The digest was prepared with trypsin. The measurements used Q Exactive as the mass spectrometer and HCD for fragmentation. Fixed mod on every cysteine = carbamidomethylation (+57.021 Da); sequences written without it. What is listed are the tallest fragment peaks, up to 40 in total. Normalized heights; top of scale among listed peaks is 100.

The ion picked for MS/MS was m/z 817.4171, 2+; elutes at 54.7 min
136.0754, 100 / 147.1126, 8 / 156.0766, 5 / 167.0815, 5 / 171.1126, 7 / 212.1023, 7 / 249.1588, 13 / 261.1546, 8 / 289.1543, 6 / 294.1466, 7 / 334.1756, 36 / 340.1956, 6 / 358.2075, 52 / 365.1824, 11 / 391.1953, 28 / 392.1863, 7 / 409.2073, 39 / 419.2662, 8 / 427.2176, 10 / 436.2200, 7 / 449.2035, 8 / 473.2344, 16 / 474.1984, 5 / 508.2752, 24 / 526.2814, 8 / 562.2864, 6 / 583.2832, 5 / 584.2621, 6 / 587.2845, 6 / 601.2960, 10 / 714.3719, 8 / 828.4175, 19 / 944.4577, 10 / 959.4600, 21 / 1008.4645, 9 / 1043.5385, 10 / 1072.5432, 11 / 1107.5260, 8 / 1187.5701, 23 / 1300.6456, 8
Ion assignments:
y1 +K	147.1126
y2 +N	261.1546
y3 +P	358.2075
y4 +D	473.2344
y5 +Q	601.2960
y6 +I	714.3719
y7 +N	828.4175
y8 +M	959.4600
y9 +L	1072.5432
y10 +D	1187.5701
y11 +I	1300.6456
b2 +LG	171.1126
b3 +Y	334.1756
b5 +ID	562.2864
y3-H2O	340.1956
y5-H2O	583.2832
y5-NH3	584.2621
int(PN)	212.1023
int(GYID)	449.2035
int(DLMN)	474.1984
imm. Y	136.0754
Proposed sequence: LGYIDLMNIQDPNK - very strong
Monoisotopic mass: 1632.8181 Da; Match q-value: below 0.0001; Order not shown by the fragments: L1-G2